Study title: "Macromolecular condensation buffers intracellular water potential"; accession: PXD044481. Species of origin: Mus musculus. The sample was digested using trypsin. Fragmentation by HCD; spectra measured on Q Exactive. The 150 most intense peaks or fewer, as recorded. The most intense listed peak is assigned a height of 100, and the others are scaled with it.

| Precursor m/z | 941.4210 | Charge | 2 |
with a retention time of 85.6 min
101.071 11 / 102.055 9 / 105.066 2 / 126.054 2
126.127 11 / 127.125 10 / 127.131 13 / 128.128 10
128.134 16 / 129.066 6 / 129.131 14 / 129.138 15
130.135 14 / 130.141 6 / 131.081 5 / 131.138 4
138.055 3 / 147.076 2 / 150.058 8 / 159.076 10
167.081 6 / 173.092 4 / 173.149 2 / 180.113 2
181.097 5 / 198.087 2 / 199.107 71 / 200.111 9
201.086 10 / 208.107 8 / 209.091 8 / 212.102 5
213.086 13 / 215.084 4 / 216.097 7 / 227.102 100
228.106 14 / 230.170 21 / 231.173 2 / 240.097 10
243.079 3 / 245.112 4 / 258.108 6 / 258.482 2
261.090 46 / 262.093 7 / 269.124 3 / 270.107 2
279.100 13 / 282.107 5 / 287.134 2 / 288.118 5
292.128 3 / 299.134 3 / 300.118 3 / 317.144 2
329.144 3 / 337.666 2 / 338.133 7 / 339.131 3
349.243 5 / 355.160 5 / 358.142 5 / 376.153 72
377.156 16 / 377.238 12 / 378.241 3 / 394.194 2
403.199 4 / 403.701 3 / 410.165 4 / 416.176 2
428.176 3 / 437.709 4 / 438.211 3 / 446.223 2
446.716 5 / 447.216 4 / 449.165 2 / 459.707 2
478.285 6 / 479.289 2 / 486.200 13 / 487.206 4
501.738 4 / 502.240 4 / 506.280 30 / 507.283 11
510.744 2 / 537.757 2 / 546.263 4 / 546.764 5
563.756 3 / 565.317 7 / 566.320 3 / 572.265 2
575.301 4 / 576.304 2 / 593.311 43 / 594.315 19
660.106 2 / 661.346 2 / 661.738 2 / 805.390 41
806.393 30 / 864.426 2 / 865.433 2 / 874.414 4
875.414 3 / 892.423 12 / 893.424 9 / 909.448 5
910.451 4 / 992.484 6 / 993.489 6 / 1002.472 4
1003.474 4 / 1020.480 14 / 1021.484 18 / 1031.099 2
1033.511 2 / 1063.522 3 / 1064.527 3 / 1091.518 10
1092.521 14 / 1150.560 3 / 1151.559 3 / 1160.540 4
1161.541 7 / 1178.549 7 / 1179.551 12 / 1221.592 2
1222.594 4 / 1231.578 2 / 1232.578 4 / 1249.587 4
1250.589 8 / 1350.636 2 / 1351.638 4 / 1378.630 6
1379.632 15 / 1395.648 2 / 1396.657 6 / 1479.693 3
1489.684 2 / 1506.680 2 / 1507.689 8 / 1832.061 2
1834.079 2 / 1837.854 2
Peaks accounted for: 101.071 (imm. Q), 102.055 (imm. E), 126.127 (tag reporter), 127.125 (tag reporter), 127.131 (tag reporter), 128.128 (tag reporter), 128.134 (tag reporter), 129.131 (tag reporter), 129.138 (tag reporter), 130.135 (tag reporter), 130.141 (tag reporter), 131.081 (int AS-CO), 131.138 (tag reporter), 150.058 (y1+), 159.076 (int AS), 173.092 (int AE-CO), 198.087 (int SQ-H2O), 199.107 (int PE-CO), 200.111 (int PE-CO isotope), 201.086 (int AE), 209.091 (int PE-H2O), 213.086 (int PD), 216.097 (int SQ), 227.102 (int PE), 228.106 (int PE isotope), 230.170 (cleaved tag), 231.173 (cleaved tag isotope), 240.097 (int EQ-H2O), 258.108 (int EQ), 261.090 (y2-H2O+), 262.093 (y2-H2O+ isotope), 269.124 (int SQA-H2O), 270.107 (int SAE-H2O), 279.100 (y2+), 282.107 (int SPD-H2O), 287.134 (int SQA), 288.118 (int SAE), 300.118 (int SPD), 329.144 (int AEQ), 349.243 (a1+), 355.160 (int EQP), 358.142 (y3-H2O+), 376.153 (y3+), 377.156 (y3+ isotope), 377.238 (b1+), 378.241 (b1+ isotope), 416.176 (int SAEQ), 428.176 (int PDSQ), 478.285 (a2+), 479.289 (a2+ isotope), 486.200 (y4-H2O+), 487.206 (y4-H2O+ isotope), 506.280 (b2+), 507.283 (b2+ isotope), 565.317 (a3+), 566.320 (a3+ isotope), 575.301 (b3-H2O+), 576.304 (b3-H2O+ isotope), 593.311 (b3+), 594.315 (b3+ isotope), 805.390 (b5+), 806.393 (b5+ isotope), 864.426 (a6+), 865.433 (a6+ isotope), 874.414 (b6-H2O+), 875.414 (b6-H2O+ isotope), 892.423 (b6+), 893.424 (b6+ isotope), 992.484 (a7+), 993.489 (a7+ isotope), 1002.472 (b7-H2O+), 1003.474 (b7-H2O+ isotope), 1020.480 (b7+), 1063.522 (a8+), 1064.527 (a8+ isotope), 1091.518 (b8+), 1150.560 (a9+), 1151.559 (a9+ isotope), 1160.540 (b9-H2O+), 1178.549 (b9+), 1221.592 (a10+), 1231.578 (b10-H2O+), 1249.587 (b10+), 1350.636 (a11+), 1378.630 (b11+), 1506.680 (b12+)
Candidates:
* (+229.16)-FESPDSQASAEQPEM - 99%
Precursor error: -1.4 ppm | Matched intensity: 79% | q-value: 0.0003 | Order not fixed by the main ion series: P4-D5